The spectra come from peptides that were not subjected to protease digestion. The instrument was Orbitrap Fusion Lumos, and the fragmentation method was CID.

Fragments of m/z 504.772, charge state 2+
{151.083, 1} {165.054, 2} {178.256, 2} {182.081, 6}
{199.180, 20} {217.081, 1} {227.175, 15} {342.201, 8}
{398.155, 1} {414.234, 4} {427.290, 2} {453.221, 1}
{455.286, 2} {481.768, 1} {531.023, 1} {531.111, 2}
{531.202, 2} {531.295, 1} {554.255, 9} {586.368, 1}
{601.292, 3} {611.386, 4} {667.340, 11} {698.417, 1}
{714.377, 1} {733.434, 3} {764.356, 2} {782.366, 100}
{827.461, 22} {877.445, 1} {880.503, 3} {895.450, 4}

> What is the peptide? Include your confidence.
#1 LLDIRSEY [0.99]

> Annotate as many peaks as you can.
y(1) at 182.081, a(2) at 199.180, SE internal at 217.081, b(2) at 227.175, b(3) at 342.201, y(3) at 398.155, b(7) 2+ at 414.234, a(4) at 427.290, b(4) at 455.286, y(4) at 554.255, b(5) at 611.386, y(5) at 667.340, b(6) at 698.417, y(6)-H2O at 764.356, y(6) at 782.366, b(7) at 827.461, y(7)-H2O at 877.445, y(7) at 895.450

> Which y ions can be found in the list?
y1, y3, y4, y5, y6 and y7.

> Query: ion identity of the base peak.
At m/z 782.366 the ion is y(6), which denotes the last 6 residues (DIRSEY), charge 1+.

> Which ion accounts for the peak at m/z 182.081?
For m/z 182.081, the assignment is y(1): the last residue (Y), charge 1+.

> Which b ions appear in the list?
b2, b3, b4, b5, b6 and b7.